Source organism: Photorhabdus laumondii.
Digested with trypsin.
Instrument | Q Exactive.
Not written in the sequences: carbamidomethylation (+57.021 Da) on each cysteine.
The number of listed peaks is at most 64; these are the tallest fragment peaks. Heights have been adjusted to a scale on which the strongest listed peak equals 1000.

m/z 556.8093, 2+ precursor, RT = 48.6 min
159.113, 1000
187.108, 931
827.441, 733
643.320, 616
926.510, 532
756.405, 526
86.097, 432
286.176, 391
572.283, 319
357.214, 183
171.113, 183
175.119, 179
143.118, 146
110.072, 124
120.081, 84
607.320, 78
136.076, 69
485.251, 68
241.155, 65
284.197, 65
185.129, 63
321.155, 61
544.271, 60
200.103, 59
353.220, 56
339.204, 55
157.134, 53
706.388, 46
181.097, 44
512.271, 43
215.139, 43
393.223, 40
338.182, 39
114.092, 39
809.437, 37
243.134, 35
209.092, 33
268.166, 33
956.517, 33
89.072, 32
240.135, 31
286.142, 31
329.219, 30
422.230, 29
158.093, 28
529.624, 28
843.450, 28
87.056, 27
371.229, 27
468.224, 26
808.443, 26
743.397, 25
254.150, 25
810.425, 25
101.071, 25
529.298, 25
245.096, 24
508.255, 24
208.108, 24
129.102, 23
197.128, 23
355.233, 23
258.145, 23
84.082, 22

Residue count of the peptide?
Number of residues: 10.

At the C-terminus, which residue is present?
R = arginine.

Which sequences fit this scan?
SVVALASFYR
Confidence: 0.99

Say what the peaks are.
  86.10 imm. L/I
  120.08 imm. F
  136.08 imm. Y
  143.12 int(VA-CO)
  157.13 int(AL-CO)
  158.09 y1-NH3+
  159.11 a2+
  171.11 int(VA)
  175.12 y1+
  185.13 int(AL)
  187.11 b2+
  268.17 b3-H2O+
  284.20 int(VAL)
  286.18 b3+
  321.16 y2-NH3+
  329.22 a4+
  338.18 y2+
  339.20 b4-H2O+
  355.23 int(VALA)
  357.21 b4+
  468.22 y3-NH3+
  485.25 y3+
  572.28 y4+
  643.32 y5+
  756.41 y6+
  809.44 y7-H2O+
  827.44 y7+
  926.51 y8+